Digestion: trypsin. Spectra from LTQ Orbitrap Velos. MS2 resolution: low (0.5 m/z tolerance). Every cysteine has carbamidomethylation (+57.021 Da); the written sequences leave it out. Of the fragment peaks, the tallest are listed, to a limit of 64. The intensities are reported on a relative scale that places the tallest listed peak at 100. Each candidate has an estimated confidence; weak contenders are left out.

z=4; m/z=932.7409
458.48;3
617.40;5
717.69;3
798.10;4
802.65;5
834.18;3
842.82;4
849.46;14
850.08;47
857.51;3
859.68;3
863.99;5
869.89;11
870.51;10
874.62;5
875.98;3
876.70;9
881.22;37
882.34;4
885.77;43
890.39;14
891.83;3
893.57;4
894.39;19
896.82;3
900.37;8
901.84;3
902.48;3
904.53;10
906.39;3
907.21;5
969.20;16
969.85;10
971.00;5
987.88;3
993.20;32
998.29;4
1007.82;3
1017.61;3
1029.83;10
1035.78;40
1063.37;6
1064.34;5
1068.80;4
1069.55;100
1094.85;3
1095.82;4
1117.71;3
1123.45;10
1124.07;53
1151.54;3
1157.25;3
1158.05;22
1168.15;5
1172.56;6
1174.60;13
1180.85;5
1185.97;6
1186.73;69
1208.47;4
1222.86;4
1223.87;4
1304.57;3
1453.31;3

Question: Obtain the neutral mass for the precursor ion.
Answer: In daltons, 3726.934, from (m/z − 1.00728) × 4.

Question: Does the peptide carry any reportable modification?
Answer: None to report.

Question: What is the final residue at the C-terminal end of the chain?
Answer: Lysine, i.e. K.

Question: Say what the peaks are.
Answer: 617.40 -> y5, 849.46 -> y14^2, 869.89 -> y22^3, 881.22 -> b24^3, 885.77 -> b17-18^2, 894.39 -> b17^2, 969.20 -> y25^3, 1123.45 -> y29^3, 1222.86 -> y21^2

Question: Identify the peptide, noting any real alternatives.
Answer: ATSTYTQALLAYTFALAKDPQRTQELLDILDEK
Confidence: 99%

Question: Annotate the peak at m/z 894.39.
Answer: What appears at m/z 894.39 is b17^2, namely the first 17 residues (ATSTYTQALLAYTFALA), charge 2+.

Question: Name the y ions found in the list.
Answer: y5, y14, y21, y22, y25 and y29.